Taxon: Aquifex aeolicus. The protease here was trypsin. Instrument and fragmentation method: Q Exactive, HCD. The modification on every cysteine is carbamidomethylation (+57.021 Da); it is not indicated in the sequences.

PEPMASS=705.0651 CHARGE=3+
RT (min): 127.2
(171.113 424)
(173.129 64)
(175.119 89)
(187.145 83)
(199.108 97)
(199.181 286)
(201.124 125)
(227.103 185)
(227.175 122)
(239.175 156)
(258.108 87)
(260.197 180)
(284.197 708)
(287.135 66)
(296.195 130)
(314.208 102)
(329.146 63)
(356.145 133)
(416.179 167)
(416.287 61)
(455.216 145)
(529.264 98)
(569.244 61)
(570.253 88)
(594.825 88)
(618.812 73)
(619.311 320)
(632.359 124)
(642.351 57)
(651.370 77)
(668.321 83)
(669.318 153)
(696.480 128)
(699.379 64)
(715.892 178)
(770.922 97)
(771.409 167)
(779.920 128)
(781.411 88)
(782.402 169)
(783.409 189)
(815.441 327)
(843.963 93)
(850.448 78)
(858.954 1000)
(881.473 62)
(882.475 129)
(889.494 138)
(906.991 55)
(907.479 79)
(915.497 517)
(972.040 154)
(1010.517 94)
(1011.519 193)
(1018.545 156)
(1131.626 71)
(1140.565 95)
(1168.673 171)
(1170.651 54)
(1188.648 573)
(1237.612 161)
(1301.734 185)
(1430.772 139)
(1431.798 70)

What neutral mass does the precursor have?
First m/z − 1.00728, then × 3: 2112.173 Da.

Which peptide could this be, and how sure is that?
- GLLLSAQELGLEEKSEGVLK, probability 0.99

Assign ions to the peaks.
mz,ion
171.113,b_2
173.129,LS-CO internal
199.181,LL-CO internal
201.124,LS internal
227.175,LL internal
258.108,QE internal
260.197,y_2
284.197,b_3
287.135,SAQ internal
296.195,LLS-H2O internal
314.208,LLS internal
329.146,AQE internal
416.179,SAQE internal
416.287,y_4
594.825,y_11++
632.359,y_6
651.370,y_12++
715.892,y_13++
770.922,y_14-H2O++
771.409,y_14-NH3++
779.920,y_14++
815.441,y_15++
850.448,y_16-NH3++
858.954,y_16++
889.494,y_8
906.991,y_17-NH3++
915.497,y_17++
972.040,y_18++
1018.545,y_9
1131.626,y_10
1188.648,y_11
1301.734,y_12
1430.772,y_13

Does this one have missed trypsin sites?
1 left uncut: after K14.